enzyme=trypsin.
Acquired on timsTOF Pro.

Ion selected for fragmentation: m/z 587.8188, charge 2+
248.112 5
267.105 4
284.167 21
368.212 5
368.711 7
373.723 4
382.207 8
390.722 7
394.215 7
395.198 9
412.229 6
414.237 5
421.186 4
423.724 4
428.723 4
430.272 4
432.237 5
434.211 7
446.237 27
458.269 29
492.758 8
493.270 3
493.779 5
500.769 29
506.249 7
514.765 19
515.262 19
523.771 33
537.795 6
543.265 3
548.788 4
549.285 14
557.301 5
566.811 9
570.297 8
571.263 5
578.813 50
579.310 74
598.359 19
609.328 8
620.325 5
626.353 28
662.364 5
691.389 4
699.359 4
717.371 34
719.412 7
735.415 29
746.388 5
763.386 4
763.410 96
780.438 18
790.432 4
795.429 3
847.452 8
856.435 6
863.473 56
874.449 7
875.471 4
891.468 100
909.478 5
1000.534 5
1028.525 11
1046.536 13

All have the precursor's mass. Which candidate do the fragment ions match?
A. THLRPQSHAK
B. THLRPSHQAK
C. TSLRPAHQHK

C, peptide TSLRPAHQHK. Tally of matched b and y ions: 4 for A, 4 for B and 14 for C.

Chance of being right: 99%
Explained peaks: 284.167 y2+, 382.207 b7++, 394.215 y3-H2O+, 395.198 y3-NH3+, 412.229 y3+, 428.723 y7-NH3++, 430.272 a4+, 434.211 internal PAHQ, 446.237 b8++, 458.269 b4+, 493.779 y8++, 506.249 b9-NH3++, 514.765 b9++, 515.262 b9++ iso1, 549.285 y4+, 571.263 internal PAHQH, 578.813 p-H2O++, 579.310 p-NH3++, 598.359 a6+, 609.328 b6-NH3+, 620.325 y5+, 626.353 b6+, 717.371 y6+, 735.415 a7+, 746.388 b7-NH3+, 763.410 b7+, 856.435 y7-NH3+, 863.473 a8+, 874.449 b8-NH3+, 891.468 b8+, 1000.534 a9+, 1028.525 b9+